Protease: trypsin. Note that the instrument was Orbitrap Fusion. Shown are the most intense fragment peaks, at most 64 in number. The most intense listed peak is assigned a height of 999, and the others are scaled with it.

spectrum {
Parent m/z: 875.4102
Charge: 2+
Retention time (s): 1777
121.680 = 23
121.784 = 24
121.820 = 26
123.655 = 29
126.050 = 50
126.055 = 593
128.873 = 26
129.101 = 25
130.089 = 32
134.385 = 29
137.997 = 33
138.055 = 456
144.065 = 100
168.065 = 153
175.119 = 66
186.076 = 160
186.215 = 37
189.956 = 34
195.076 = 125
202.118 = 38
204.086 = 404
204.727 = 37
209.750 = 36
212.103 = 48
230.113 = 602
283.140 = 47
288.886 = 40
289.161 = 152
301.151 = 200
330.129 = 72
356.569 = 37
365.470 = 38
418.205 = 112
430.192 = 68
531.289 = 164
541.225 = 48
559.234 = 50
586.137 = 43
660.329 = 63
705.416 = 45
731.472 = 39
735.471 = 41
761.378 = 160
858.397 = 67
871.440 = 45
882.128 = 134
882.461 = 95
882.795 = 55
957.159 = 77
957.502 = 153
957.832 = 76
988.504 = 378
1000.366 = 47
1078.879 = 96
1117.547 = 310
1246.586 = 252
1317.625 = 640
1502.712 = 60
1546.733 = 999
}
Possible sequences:
1. TQAEEINTELENR with O-linked sugar of composition HexNAc1 (+203.079 Da) (unlocalised) [90%]
Precursor neutral mass: 1748.806 Da
Interpreted peaks: 138.06 HexNAc fragment oxonium, 144.07 HexNAc fragment oxonium, 168.07 HexNAc-2H2O oxonium, 175.12 y1+, 186.08 HexNAc-H2O oxonium, 202.12 a2+, 204.09 HexNAc oxonium, 212.10 b2-H2O+, 230.11 b2+, 283.14 b3-H2O+, 289.16 y2+, 301.15 b3+, 330.13 internal AEE, 418.21 y3+, 430.19 b4+, 531.29 y4+, 541.23 b5-H2O+, 559.23 b5+, 660.33 y5+, 761.38 y6+, 858.40 y7-NH3+, 988.50 y8+, 1117.55 y9+, 1246.59 y10+, 1317.63 y11+, 1546.73 Y0+